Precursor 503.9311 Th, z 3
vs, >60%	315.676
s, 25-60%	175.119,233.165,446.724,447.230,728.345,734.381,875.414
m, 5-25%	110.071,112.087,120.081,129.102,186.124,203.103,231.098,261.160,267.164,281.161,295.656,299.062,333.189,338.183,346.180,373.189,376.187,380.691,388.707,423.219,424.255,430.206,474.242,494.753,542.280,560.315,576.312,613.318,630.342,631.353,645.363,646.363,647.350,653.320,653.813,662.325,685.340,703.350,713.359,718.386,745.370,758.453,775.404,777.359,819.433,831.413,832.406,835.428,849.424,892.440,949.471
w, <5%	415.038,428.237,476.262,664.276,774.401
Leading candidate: no confident match

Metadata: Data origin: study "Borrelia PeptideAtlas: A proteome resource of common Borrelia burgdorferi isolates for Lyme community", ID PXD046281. Sample species: Borreliella burgdorferi. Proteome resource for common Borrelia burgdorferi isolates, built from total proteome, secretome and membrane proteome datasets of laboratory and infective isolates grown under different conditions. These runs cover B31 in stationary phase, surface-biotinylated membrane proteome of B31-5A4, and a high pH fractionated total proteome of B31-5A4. Experimental condition: run type: fraction series; strain: B31-5A4; extract: total proteome, high pH reversed-phase fractionation; fraction: fraction 3.